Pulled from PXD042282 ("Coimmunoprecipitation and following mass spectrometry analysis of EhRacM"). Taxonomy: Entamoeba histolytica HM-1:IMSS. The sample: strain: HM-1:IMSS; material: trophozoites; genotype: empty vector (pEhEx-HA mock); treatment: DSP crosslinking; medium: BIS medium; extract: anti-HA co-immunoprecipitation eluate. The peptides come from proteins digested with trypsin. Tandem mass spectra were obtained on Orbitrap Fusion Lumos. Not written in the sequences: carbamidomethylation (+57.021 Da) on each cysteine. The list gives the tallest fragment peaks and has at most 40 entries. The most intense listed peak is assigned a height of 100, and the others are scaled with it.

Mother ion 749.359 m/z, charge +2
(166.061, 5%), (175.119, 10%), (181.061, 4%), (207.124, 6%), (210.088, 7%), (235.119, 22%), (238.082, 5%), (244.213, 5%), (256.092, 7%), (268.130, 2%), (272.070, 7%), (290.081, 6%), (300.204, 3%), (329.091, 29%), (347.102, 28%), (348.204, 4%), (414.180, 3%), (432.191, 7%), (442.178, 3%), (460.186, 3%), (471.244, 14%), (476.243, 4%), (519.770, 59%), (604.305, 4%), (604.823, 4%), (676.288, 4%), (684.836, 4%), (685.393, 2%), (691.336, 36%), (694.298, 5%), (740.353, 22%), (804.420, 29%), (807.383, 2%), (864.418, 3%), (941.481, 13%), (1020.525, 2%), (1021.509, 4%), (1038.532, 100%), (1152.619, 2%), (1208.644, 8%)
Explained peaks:
- 175.119: y1
- 476.243: y4
- 604.305: y5
- 691.336: y6
- 804.420: y7
- 941.481: y8
- 471.244: y8^2+
- 1038.532: y9
- 519.770: y9^2+
- 1208.644: y11
- 604.823: y11^2+
- 684.836: y12^2+
- 290.081: b2
- 347.102: b3
- 460.186: b4
- 694.298: b6
- 807.383: b7
- 1020.525: y9-18
- 1021.509: y9-17
- 272.070: b2-18
- 329.091: b3-18
- 442.178: b4-18
- 676.288: b6-18
- 432.191: a4
- 740.353: p-18^2+
- 207.124: int. PH-28
- 235.119: int. PH
- 348.204: int. LPH
What it could be:
* ECGLPHISQATER 99%
Modified residues: only the fixed ones
Elemental formula: C61H100N20O22S
Share of listed intensity explained: 90%
Cleavages seen: 10 of 12
Order not fixed by the main ion series: A10-E12